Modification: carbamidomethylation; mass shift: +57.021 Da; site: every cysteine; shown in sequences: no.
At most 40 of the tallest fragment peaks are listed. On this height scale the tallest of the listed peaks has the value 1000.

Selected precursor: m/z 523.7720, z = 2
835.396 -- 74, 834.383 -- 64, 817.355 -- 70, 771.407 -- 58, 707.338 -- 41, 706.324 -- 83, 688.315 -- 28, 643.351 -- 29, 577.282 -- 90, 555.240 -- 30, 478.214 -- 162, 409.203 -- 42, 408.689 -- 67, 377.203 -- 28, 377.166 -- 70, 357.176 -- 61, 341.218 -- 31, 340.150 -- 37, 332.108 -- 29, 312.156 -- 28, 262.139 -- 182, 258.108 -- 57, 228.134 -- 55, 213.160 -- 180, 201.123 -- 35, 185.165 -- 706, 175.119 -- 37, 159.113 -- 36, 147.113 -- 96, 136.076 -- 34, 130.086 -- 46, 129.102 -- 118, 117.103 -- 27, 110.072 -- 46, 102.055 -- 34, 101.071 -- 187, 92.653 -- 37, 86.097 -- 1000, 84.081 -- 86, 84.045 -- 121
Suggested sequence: IVQEVTDDK
Estimated confidence: 99%
Molecular formula: C44H75N11O18
Theoretical neutral mass: 1045.5292 Da
Error: +0.3 ppm
Bond coverage: 7 of 8
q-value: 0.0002
From protein: Guanosine-3',5'-bis(diphosphate) 3'-pyrophosphohydrolase MESH1 (HDDC3, A0A671U510)
Location: 85-93
Protein's organism: Sparus aurata
Order not fixed by the main ion series: I1-V2
What each peak is: 86.097 -> imm. L/I | 185.165 -> a2 | 101.071 -> imm. Q | 262.139 -> y2 | 213.160 -> b2 | 478.214 -> y4 | 84.045 -> imm. E-H2O | 129.102 -> y1-H2O | 147.113 -> y1 | 577.282 -> y5 | 84.081 -> imm. K-NH3 | 706.324 -> y6 | 817.355 -> y7-NH3 | 377.166 -> y3 | 408.689 -> y7-H2O^2 | 834.383 -> y7 | 357.176 -> VQE internal | 258.108 -> QE internal | 228.134 -> VQ internal | 130.086 -> y1-NH3 | 201.123 -> VT internal | 102.055 -> imm. E | 341.218 -> b3 | 332.108 -> TDD internal | 688.315 -> y6-H2O

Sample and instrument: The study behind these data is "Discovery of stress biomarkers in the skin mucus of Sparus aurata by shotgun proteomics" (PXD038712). Material from Sparus aurata was analysed. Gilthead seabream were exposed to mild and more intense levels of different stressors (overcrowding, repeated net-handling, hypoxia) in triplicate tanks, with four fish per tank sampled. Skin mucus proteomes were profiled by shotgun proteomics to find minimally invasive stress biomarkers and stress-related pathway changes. Protease: trypsin. Measurements were performed with Q Exactive as the instrument.